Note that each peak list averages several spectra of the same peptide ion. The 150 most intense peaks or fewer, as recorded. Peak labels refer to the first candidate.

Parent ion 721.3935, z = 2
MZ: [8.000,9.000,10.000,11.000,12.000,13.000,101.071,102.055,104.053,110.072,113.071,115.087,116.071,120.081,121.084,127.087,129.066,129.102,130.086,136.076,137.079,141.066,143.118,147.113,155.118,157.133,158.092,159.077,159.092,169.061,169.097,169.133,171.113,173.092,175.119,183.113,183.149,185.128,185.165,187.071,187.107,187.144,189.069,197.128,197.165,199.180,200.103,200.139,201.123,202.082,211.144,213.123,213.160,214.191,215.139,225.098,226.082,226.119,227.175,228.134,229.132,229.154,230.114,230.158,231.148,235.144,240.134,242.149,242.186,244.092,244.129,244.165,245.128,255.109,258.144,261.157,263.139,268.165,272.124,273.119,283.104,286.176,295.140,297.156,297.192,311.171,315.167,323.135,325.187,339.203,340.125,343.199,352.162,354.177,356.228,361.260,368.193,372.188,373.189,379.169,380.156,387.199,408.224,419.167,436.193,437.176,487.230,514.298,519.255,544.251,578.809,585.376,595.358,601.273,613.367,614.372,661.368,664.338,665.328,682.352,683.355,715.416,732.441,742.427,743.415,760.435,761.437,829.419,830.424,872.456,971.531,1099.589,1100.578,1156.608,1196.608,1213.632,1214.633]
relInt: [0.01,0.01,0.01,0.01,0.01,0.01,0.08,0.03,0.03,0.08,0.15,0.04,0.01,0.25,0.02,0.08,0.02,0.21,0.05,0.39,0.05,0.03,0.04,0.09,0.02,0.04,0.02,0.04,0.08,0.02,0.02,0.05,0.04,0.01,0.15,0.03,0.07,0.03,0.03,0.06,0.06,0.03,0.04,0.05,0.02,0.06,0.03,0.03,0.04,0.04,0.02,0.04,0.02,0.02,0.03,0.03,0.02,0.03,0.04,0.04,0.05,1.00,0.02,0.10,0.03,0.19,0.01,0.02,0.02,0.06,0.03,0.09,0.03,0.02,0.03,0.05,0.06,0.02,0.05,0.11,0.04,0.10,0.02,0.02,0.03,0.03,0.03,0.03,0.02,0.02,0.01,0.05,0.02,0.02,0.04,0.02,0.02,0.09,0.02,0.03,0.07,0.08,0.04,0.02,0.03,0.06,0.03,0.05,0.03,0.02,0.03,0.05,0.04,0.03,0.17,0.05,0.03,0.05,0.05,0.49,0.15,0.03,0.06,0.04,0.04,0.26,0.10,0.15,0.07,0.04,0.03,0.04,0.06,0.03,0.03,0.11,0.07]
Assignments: 101.071 = immonium Q; 120.081 = immonium F; 121.084 = immonium F+i; 141.066 = int(SA-H2O); 143.118 = int(AV-CO); 159.077 = int(SA); 171.113 = int(AV); 200.139 = int(LN-CO); 202.082 = int(NS); 211.144 = y2-H2O; 214.191 = a2; 228.134 = int(LN); 229.154 = y2; 230.158 = y2+i; 240.134 = int(SAV-H2O); 242.186 = b2; 245.128 = int(FP); 255.109 = int(NSA-H2O); 258.144 = int(SAV); 268.165 = y3-H2O; 273.119 = int(NSA); 286.176 = y3; 297.156 = int(LNS-H2O); 315.167 = int(LNS); 325.187 = y4-H2O; 339.203 = b3-NH3; 343.199 = y4; 356.228 = b3; 372.188 = int(NSAV); 373.189 = int(NSAV)+i; 514.298 = b5; 578.809 = b12^2; 585.376 = a6; 595.358 = b6-H2O; 613.367 = b6; 614.372 = b6+i; 665.328 = y8-NH3; 682.352 = y8; 683.355 = y8+i; 732.441 = a7; 742.427 = b7-H2O; 743.415 = b7-NH3; 760.435 = b7; 761.437 = b7+i; 829.419 = y9; 830.424 = y9+i; 971.531 = b10; 1099.589 = b11; 1100.578 = b11+i; 1156.608 = b12; 1196.608 = b13-NH3; 1213.632 = b13; 1214.633 = b13+i
Possible peptides:
1. KLNSAVFPGGQGGPL (confident)
Intensity explained: 54%
Organism: Escherichia coli

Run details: Organism: Escherichia coli. Fragmented using HCD.